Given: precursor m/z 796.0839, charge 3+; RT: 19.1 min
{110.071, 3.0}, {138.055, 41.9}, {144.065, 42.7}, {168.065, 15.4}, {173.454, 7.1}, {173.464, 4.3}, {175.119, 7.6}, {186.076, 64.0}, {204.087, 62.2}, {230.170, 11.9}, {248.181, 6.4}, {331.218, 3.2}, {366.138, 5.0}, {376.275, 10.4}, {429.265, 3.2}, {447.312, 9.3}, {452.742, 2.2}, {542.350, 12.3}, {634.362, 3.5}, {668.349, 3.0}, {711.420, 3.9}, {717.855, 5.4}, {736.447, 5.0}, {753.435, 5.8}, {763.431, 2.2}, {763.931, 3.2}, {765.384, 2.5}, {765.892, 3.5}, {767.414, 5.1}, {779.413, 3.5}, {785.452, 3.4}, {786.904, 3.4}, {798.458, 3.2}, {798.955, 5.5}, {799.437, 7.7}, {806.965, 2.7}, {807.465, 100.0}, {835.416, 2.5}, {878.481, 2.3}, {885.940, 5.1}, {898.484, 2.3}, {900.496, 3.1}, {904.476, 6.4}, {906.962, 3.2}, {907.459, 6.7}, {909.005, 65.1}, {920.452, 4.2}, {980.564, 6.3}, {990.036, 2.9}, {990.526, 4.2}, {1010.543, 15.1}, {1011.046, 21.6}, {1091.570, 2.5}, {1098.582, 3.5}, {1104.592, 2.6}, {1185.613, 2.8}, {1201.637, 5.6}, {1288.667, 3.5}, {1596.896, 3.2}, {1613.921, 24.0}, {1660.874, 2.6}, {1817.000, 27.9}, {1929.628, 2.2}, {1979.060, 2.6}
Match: (+229.16)-QALPC(+57.02)VAESPTVHVEVHQR
ID confidence: probable, 90%
Elemental formula: C100[13C]4H169N30[15N]O31S | Theoretical neutral mass: 2385.2426 Da | Measured neutral mass: 2385.230 Da | Order taken from the database: Q1-A2, P4-C5, V6-E8, T11-V12, E15-Q18
Interpreted peaks: 542.35 [b3]; 230.17 [tag ion]; 799.44 [b5]; 175.12 [y1]; 904.48 [y7]; 1201.64 [y10]; 767.41 [y6]; 1288.67 [y11]; 1098.58 [b8]; 429.27 [b2]; 668.35 [y5]; 110.07 [immonium H]; 1185.61 [b9]; 1104.59 [y9]; 452.74 [y7^2+]

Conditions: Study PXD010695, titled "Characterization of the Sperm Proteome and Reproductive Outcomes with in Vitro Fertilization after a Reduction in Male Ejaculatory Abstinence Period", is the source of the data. The sample derives from Homo sapiens. Recorded for this sample: material: sperm from semen; clinical group: normal. Protein cleavage by trypsin. Measured on Orbitrap Fusion (HCD).